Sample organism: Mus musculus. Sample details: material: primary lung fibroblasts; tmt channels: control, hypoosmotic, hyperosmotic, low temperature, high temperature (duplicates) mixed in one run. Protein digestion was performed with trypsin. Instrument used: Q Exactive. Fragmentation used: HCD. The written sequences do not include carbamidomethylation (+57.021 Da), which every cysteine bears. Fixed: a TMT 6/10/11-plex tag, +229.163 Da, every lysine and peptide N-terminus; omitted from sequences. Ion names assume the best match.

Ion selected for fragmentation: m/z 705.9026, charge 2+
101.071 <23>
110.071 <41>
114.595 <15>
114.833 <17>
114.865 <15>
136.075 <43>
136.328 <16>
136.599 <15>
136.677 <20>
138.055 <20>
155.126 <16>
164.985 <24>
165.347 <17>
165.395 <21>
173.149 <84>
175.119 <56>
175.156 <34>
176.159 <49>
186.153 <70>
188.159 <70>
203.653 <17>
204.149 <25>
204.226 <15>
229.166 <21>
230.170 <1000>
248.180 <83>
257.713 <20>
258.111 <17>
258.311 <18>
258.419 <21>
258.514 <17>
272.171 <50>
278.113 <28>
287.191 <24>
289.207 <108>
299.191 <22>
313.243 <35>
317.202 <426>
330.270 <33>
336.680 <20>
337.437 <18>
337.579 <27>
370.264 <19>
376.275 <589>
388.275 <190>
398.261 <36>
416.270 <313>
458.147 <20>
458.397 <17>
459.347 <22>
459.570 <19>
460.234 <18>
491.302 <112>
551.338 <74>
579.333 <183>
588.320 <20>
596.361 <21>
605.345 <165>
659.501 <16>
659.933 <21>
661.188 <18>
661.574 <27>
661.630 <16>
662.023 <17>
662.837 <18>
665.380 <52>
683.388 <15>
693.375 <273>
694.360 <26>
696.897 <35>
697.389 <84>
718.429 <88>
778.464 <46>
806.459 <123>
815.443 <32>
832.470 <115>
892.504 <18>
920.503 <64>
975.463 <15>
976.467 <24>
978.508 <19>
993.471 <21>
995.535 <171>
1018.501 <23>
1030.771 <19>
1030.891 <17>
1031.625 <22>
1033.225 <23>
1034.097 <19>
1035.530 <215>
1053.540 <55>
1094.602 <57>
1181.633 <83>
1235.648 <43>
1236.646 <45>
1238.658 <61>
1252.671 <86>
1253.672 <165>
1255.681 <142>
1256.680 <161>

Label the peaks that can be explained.
136.075: immonium Y; 230.170: intact tag; 278.113: internal YN; 289.207: a(1); 317.202: b(1); 376.275: y(1); 388.275: a(2); 398.261: b(2)-H2O; 416.270: b(2); 491.302: y(2); 551.338: a(3); 579.333: b(3); 588.320: y(3)-NH3; 605.345: y(3); 665.380: a(4); 693.375: b(4); 696.897: precursor-H2O²⁺; 697.389: precursor-NH3²⁺; 718.429: y(4); 778.464: a(5); 806.459: b(5); 815.443: y(5)-NH3; 832.470: y(5); 892.504: a(6); 920.503: b(6); 978.508: y(6)-NH3; 995.535: y(6); 1018.501: b(7)-NH3; 1035.530: b(7); 1094.602: y(7)

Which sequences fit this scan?
SVYNLNDK
Match probability: 99%
Could also be: n/a

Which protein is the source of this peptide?
DNA ligase 3 (Lig3, P97386), residues 322 to 329.

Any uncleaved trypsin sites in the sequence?
None.